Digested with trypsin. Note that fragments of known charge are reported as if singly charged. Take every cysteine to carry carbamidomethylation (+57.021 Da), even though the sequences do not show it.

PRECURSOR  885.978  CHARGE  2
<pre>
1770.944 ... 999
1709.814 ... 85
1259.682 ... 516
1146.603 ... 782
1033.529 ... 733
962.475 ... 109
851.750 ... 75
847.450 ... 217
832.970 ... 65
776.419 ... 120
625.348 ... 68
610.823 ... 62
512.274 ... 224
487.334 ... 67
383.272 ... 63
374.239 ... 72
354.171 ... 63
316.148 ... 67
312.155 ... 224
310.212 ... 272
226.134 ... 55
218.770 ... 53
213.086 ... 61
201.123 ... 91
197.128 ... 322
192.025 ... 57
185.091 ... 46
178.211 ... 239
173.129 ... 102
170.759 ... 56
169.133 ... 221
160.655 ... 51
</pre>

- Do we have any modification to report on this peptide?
  None.

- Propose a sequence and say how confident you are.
  SLDPVILADASSDLNIK [almost certain, 99%]

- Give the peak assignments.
    169.13 PV-CO internal
  173.13 a2
  185.09 DP-CO internal
  197.13 PV internal
  201.12 b2
  213.09 DP internal
  310.21 PVI internal
  312.16 DPV internal
  316.15 b3
  374.24 y3
  512.27 b5
  625.35 b6
  776.42 y7
  847.45 y8
  962.48 y9
  1033.53 y10
  1146.60 y11
  1259.68 y12
  1770.94 prec

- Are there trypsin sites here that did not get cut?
  No missed cleavages.

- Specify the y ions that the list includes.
  y3, y7, y8, y9, y10, y11 and y12.

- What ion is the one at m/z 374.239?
  The signal at m/z 374.239 corresponds to y3, namely the last 3 residues (NIK), charge 1+.